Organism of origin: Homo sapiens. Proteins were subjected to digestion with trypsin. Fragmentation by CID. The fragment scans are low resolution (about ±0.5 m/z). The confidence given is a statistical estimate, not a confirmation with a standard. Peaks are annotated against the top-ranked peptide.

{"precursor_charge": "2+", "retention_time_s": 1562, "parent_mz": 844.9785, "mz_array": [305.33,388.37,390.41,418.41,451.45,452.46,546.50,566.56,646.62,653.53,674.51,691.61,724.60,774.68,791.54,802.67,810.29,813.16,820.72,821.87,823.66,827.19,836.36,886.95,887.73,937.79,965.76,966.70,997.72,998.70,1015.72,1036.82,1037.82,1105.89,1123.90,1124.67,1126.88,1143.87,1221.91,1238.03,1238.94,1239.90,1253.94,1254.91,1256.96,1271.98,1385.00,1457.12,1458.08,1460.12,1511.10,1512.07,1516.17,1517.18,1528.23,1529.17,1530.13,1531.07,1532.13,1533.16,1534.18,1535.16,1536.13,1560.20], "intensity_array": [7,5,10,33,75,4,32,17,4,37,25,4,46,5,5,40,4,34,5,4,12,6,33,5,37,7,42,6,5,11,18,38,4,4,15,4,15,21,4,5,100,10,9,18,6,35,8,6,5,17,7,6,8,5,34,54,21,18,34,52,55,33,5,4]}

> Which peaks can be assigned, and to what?
451.45: y1
566.56: y2
653.53: y3
724.60: y4
887.73: y5
1015.72: y6
1143.87: y7
1271.98: y8
418.41: b1
546.50: b2
674.51: b3
802.67: b4
965.76: b5
1036.82: b6
1123.90: b7
1238.94: b8
997.72: y6-H2O
998.70: y6-NH3
1126.88: y7-NH3
1253.94: y8-H2O
1254.91: y8-NH3
1105.89: b7-H2O
1221.91: b8-NH3
390.41: a1
646.62: a3
774.68: a4
937.79: a5
836.36: parent-H2O^2+
452.46: y1 13C
966.70: b5 13C
1037.82: b6 13C
1239.90: b8 13C

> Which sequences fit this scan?
[TMTpro]-LQQQYASDK[TMTpro] (prob. 0.99)

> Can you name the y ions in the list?
y1, y2, y3, y4, y5, y6, y7 and y8.

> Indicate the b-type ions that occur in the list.
b1, b2, b3, b4, b5, b6, b7 and b8.

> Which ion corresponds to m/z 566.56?
Ion y2 is the peak at m/z 566.56: the last 2 residues (DK), charge 1+.

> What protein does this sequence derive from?
Microtubule cross-linking factor 1 (MTCL1, Q9Y4B5), residues 1163 to 1171.